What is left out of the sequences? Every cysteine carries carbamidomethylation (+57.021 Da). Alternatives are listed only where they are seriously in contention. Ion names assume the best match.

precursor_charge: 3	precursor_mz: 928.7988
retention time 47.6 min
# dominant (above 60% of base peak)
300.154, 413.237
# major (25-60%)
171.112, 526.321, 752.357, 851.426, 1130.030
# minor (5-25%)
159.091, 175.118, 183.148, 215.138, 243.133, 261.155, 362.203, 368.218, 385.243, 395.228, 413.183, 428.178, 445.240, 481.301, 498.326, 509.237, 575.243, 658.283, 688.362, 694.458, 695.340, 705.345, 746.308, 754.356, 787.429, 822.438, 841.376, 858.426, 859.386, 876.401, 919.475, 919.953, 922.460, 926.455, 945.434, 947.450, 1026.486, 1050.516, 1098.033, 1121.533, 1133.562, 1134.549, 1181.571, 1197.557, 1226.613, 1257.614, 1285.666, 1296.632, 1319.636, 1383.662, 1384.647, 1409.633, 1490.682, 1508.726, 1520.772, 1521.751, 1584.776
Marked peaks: 261.16 [y2 +NK], 362.20 [y3 +T], 509.24 [y4 +M(ox)], 695.34 [y6 +SV], 752.36 [y7 +G], 851.43 [y8 +V], 922.46 [y9 +A], 1050.52 [y10 +Q], 1197.56 [y11 +M(ox)], 1296.63 [y12 +V], 1383.66 [y13 +S], 1130.03 [y21²⁺], 171.11 [b2 +GL], 300.15 [b3 +E], 413.24 [b4 +L], 526.32 [b5 +I], 445.24 [y4-CH4SO], 688.36 [y7-CH4SO], 787.43 [y8-CH4SO], 1133.56 [y11-CH4SO], 1098.03 [y21-CH4SO²⁺], 395.23 [b4-H2O], 385.24 [a4], 498.33 [a5], 215.14 [int(LE-CO)], 243.13 [int(LE)], 428.18 [int(PSEN)], 575.24 [int(PSENF)]
Putative IDs: {"GLELIPSENFTSLSVM(ox)QAVGSVM(ox)TNK": 0.99}
Modified residues: oxidation on M16 and oxidation on M23
Calculated mass: 2783.3721 Da
Explained intensity: 68%
Bond coverage: 15 of 25
Precursor neutral mass: 2783.375 Da

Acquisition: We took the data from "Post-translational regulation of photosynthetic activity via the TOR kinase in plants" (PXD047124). Material from Nicotiana benthamiana was analysed. Sample details: material: leaf; treatment: biotin labelling; time: 30 min; extract: streptavidin enrichment of biotinylated proteins. Enzyme: trypsin. Measured on Q Exactive (HCD).